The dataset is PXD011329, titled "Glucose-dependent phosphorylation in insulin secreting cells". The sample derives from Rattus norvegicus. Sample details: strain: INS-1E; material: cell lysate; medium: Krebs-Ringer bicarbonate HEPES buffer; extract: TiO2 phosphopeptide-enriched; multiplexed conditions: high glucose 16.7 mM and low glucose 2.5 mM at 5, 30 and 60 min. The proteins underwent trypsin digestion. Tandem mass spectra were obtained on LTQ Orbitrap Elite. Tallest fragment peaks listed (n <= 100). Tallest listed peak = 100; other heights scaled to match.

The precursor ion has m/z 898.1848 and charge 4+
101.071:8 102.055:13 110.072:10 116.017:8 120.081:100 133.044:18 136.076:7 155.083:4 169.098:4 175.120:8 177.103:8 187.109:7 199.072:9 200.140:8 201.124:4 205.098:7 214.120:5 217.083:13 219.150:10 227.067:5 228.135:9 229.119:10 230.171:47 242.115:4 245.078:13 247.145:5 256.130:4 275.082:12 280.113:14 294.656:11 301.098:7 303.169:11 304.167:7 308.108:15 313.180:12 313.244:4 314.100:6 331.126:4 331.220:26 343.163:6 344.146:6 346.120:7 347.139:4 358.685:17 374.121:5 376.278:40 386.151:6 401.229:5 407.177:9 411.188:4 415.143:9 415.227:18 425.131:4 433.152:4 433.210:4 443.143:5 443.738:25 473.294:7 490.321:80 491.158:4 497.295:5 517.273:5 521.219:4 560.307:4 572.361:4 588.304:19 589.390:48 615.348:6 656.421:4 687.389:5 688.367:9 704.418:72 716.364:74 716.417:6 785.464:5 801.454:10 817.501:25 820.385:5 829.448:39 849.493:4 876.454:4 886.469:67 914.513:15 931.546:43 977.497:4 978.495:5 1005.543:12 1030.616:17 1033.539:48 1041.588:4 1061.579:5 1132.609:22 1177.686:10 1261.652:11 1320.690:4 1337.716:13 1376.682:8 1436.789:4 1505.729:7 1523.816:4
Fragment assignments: 120.081 (imm. F); 490.321 (y2); 716.364 (b4); 704.418 (y4); 886.469 (b6); 1033.539 (b7); 589.390 (y3); 230.171 (tag ion); 931.546 (y6); 376.278 (y1); 829.448 (b5); 331.220 (b1); 817.501 (y5); 1132.609 (b8); 588.304 (b3); 133.044 (imm. C(cam)); 1030.616 (y7); 914.513 (y6-NH3); 308.108 (internal C(+57.02)F); 280.113 (internal C(+57.02)F-CO); 1337.716 (y9); 245.078 (internal ED); 102.055 (imm. E); 217.083 (internal ES); 1005.543 (a7); 275.082 (internal NC(+57.02)); 1261.652 (b9); 801.454 (a5); 219.150 (internal FV-CO); 229.119 (internal VE); 1177.686 (y8); 688.367 (a4); 228.135 (internal NL); 199.072 (internal ES-H2O); 407.177 (internal VC(+57.02)F); 177.103 (internal GF-CO); 1376.682 (b10); 101.071 (imm. Q); 200.140 (internal NL-CO); 1505.729 (b11); 346.120 (internal NC(+57.02)A); 304.167 (internal GFV); 473.294 (y2-NH3); 205.098 (internal GF); 187.109 (internal SV); 344.146 (internal VED); 386.151 (internal PC(+57.02)Q); 343.163 (internal NLD); 227.067 (internal ED-H2O); 214.120 (internal VN); 247.145 (internal FV); 687.389 (y4-NH3); 374.121 (internal EDE); 331.126 (internal SEN); 1320.690 (y9-NH3); 1523.816 (y11); 572.361 (y3-NH3); 433.210 (internal GFVE); 491.158 (internal SENC(+57.02)); 201.124 (internal VE-CO); 521.219 (internal C(+57.02)FVN); 169.098 (internal SV-H2O); 347.139 (internal SVC(+57.02)); 433.152 (internal NC(+57.02)AS); 1436.789 (y10); 560.307 (a3)
Leading candidate: (+229.16)-TPC(+57.02)QIGFVEDESENC(+57.02)ASVC(+57.02)FVNLDVNK(+229.16), probability 0.99
Modified residues: a TMT 6/10/11-plex tag on the N-terminus, carbamidomethylation on C3, carbamidomethylation on C15, carbamidomethylation on C19 and a TMT 6/10/11-plex tag on K27
Formula: C147[13C]8H243N37[15N]2O52S3
Error: +4.5 ppm
Matched intensity: 82%
Cleavages seen: 21 of 26
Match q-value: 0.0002
From protein: A-kinase anchor protein SPHKAP (Sphkap, P0C6C0)
Organism: Rattus norvegicus
Measured neutral mass: 3588.710 Da
Order taken from the database: P2-C3, S12-A16